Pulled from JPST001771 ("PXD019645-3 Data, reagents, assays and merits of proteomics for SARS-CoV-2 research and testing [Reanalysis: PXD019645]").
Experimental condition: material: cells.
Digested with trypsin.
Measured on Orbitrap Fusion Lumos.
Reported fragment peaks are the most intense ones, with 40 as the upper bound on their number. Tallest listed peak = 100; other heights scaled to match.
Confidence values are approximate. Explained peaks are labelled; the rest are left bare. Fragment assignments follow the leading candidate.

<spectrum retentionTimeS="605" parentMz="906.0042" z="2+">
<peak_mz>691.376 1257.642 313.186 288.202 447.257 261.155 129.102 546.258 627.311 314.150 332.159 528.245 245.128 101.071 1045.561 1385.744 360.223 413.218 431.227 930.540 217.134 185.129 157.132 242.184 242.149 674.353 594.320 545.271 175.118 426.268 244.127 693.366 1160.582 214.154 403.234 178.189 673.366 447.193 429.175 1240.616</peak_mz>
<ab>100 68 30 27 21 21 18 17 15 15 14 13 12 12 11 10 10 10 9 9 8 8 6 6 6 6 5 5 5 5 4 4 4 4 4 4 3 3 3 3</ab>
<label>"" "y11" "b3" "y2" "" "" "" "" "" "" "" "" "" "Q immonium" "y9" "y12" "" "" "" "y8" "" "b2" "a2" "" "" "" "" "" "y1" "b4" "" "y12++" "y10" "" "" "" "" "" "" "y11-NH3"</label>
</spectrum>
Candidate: ALQLKPDDVITQSNLR
Estimated confidence: 99%
PTMs: none
Theoretical neutral mass: 1809.9949 Da
Mass error: -0.6 ppm
Intensity explained: 38%
Bond coverage: 9 of 15